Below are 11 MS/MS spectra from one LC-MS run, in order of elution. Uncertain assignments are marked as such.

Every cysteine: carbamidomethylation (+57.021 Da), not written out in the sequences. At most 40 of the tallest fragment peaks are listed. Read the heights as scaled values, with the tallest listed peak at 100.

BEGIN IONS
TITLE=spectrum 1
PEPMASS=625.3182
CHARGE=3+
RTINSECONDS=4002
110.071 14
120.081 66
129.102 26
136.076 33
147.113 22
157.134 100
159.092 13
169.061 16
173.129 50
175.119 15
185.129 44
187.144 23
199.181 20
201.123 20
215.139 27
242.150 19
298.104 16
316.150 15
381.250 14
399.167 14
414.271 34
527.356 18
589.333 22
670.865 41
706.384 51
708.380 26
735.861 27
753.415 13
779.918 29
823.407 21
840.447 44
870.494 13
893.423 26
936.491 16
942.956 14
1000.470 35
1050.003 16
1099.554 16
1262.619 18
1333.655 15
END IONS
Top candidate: EDAISHAWEFVTEVLK - 50%
Observed mass: 1872.933 Da
Peak labels:
ion	m/z
imm. H	110.071
imm. F	120.081
y1-H2O	129.102
y1	147.113
imm. W	159.092
b3-H2O	298.104
y11-H2O++	670.865
y13++	779.918

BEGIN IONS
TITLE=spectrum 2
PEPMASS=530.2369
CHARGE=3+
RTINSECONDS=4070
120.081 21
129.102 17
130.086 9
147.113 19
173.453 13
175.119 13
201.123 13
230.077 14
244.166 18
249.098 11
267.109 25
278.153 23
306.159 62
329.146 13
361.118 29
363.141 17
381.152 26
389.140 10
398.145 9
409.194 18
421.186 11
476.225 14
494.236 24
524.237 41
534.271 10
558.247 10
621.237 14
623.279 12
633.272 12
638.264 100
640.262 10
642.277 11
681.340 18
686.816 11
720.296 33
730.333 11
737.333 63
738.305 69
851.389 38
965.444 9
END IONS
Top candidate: no reliable match
Observed mass: 1587.689 Da
A peptide near this m/z would explain some peaks: EHNLEDLVNDMMK, 3+, precursor 529.91. Ions: y1 147.113, b2 267.109, y2 278.153, b3 381.152, y3 409.194, b4 494.236, b5 623.279, y5 638.264, y6 737.333, b6 738.305, b7 851.389, y8 965.444

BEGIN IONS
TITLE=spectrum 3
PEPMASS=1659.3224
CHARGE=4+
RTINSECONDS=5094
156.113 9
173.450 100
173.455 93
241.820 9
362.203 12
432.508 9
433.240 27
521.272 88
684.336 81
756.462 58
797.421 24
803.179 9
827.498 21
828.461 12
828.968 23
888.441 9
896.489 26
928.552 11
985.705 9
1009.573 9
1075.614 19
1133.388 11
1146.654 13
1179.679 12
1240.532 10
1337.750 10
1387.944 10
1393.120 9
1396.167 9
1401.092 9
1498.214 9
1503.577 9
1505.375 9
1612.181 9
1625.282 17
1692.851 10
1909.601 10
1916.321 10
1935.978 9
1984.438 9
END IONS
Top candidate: not identified
Observed mass: 6633.260 Da

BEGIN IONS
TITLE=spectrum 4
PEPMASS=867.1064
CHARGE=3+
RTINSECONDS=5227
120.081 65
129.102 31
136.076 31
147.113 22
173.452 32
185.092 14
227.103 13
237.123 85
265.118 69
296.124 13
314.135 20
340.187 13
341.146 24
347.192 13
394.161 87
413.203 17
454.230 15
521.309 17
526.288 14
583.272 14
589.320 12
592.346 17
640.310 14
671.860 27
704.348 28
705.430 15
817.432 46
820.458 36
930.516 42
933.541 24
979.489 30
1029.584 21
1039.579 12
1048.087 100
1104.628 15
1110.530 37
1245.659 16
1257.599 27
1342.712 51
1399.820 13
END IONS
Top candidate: no confident match
Observed mass: 2598.297 Da

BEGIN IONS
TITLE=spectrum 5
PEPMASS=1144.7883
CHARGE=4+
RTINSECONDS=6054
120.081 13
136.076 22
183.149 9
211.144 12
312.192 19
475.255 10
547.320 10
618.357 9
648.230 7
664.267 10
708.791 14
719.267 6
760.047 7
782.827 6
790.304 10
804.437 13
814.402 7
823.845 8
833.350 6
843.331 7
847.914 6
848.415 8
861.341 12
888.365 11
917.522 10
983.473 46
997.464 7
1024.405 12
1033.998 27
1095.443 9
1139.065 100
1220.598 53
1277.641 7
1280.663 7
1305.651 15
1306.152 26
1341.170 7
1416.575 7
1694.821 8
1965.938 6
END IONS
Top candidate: not identified
Observed mass: 4575.124 Da

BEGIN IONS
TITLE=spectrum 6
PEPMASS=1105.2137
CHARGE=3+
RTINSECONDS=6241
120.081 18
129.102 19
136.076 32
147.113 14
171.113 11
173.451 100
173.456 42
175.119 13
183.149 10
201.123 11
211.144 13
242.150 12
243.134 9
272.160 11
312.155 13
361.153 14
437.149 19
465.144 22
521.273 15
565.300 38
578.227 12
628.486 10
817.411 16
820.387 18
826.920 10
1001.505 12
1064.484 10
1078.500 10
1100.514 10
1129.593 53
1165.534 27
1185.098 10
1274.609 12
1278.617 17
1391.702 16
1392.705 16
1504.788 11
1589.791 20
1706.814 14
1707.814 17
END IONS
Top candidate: not identified
Observed mass: 3312.619 Da

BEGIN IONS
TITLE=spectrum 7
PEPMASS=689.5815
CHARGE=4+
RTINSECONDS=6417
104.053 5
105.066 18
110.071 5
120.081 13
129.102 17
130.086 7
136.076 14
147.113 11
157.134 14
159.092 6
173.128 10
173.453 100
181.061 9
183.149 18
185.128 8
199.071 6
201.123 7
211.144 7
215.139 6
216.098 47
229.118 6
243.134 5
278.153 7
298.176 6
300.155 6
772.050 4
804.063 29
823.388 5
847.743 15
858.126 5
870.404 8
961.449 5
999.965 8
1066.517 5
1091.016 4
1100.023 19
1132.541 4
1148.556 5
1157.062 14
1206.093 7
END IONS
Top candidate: unassigned
Observed mass: 2754.297 Da

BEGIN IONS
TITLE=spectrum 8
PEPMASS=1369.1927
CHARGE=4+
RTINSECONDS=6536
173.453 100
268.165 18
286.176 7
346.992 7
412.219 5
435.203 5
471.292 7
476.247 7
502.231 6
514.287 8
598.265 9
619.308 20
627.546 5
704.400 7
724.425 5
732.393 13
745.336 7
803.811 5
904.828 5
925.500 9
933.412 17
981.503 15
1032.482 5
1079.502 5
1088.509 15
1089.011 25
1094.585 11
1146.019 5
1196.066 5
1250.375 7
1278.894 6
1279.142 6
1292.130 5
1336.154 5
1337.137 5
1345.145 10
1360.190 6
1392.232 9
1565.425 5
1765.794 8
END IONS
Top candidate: unidentified
Observed mass: 5472.742 Da

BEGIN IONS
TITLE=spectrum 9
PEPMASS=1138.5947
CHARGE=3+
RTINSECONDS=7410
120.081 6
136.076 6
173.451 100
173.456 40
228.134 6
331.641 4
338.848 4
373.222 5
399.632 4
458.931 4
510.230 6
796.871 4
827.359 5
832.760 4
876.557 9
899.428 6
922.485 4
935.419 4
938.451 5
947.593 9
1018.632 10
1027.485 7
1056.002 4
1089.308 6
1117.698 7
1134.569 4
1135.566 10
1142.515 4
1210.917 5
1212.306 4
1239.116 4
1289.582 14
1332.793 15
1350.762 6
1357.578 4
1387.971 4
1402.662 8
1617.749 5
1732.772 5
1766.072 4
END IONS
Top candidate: EDSTNMLLMHAMGPNVAGVIGSAVAAGVLLSIFK - 60%
Observed mass: 3412.762 Da
Peak labels:
ion	m/z
imm. F	120.081
y8	876.557
b18++	935.419
y9	947.593
y10	1018.632
y11	1117.698
y14	1332.793

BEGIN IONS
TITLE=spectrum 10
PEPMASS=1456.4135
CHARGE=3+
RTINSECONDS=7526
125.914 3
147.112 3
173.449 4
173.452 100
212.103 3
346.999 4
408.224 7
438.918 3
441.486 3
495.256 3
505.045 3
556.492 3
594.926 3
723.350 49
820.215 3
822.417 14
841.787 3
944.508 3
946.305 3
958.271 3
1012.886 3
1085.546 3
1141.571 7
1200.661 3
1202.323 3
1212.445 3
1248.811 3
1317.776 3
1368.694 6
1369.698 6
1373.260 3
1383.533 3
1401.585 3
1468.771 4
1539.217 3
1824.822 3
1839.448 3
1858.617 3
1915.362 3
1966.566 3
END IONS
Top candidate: not identified
Observed mass: 4366.219 Da

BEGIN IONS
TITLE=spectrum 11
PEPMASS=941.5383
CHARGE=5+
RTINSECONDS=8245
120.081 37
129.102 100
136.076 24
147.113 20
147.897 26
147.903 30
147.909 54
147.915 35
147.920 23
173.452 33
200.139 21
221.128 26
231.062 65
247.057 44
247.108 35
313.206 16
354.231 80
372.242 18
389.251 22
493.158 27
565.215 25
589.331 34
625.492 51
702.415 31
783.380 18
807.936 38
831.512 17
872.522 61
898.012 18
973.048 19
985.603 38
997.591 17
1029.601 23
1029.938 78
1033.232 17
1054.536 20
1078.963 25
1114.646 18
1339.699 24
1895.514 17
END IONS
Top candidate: unknown
Observed mass: 4702.655 Da

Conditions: Species in the dataset: Sulfurospirillum multivorans and Sulfurospirillum cavolei NBRC 109482. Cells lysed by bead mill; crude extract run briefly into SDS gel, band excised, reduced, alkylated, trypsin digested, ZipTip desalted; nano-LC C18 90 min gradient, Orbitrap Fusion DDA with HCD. Conditions of this sample: material: cells; extract: crude extract, short SDS gel cleanup. The digestion used trypsin. Acquisition details: instrument Orbitrap Fusion, fragmentation HCD.